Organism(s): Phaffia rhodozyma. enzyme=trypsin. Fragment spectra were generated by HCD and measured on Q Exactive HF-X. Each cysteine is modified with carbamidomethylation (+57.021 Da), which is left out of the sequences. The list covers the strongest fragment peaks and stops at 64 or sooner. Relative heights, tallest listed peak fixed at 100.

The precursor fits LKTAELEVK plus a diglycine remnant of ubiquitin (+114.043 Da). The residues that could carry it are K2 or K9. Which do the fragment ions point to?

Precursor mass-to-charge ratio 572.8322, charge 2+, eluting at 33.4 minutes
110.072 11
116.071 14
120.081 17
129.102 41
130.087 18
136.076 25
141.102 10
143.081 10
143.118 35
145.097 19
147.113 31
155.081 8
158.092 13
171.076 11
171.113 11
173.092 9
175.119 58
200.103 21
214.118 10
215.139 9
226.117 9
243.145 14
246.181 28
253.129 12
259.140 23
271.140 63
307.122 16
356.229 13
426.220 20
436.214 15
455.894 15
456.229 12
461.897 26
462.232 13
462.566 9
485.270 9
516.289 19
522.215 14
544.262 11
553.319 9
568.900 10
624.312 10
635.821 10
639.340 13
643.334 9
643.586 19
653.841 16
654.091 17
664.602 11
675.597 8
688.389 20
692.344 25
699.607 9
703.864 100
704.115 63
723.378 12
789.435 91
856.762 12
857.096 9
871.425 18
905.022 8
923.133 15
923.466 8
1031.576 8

The modification is assigned to K2: LK[GG]TAELEVK. What is seen for y1 at 147.113, y2 at 246.181 and y7 at 789.435 fits K2 and does not fit K9.

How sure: 99%
Marked peaks: y1-H2O 129.102, y1-NH3 130.087, y1 147.113, y2 246.181, b2 356.229, y8²⁺ 516.289, b5-H2O 639.340, y6 688.389, y7 789.435, y8 1031.576